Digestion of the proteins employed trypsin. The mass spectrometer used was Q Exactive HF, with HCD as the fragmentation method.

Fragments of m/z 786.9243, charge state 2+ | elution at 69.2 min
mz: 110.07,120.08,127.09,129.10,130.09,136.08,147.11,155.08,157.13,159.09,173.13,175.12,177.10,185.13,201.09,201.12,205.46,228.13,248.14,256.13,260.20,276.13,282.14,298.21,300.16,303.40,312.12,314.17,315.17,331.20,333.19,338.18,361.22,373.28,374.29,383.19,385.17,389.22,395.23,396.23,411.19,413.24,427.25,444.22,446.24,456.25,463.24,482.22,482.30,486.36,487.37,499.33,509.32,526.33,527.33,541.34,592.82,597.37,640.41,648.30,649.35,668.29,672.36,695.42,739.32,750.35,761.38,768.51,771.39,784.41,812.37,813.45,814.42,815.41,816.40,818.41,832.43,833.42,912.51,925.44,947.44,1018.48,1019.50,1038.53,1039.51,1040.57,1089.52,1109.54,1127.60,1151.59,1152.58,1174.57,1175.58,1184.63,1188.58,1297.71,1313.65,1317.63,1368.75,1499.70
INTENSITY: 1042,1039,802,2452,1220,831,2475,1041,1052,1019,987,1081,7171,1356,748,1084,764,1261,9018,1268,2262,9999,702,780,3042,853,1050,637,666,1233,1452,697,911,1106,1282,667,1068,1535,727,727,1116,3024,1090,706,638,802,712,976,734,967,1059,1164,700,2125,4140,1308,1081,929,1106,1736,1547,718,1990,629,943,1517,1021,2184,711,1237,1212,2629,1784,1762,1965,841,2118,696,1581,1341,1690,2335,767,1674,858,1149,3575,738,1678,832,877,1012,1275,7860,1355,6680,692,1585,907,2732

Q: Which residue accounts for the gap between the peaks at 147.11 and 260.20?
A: The gap amounts to 113.09; the matching residue is leucine or isoleucine (L/I) at residue mass 113.08.

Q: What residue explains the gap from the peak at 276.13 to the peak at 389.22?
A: The gap comes to 113.09. The residue that fits is leucine or isoleucine (L/I), residue mass 113.08.

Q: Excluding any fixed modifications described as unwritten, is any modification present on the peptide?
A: Yes. To be listed: carbamidomethylation on the N-terminus.

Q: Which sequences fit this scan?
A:
1) (+57.02)-FAIGSQVSEHSIIK - highly likely

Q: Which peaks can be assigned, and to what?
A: 110.07 -> Imm-H; 120.08 -> Imm-F; 129.10 -> y1-H2O; 130.09 -> y1-NH3; 147.11 -> y1; 177.10 -> a1; 248.14 -> a2; 260.20 -> y2; 276.13 -> b2; 338.18 -> int(HSI); 361.22 -> a3; 373.28 -> y3; 389.22 -> b3; 446.24 -> b4; 592.82 -> y11^2; 597.37 -> y5; 649.35 -> y12^2; 813.45 -> y7; 912.51 -> y8; 1040.57 -> y9; 1127.60 -> y10; 1184.63 -> y11; 1297.71 -> y12; 1313.65 -> b12; 1368.75 -> y13

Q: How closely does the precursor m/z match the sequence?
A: The theoretical m/z is 786.9227, which gives an error of +2.1 ppm.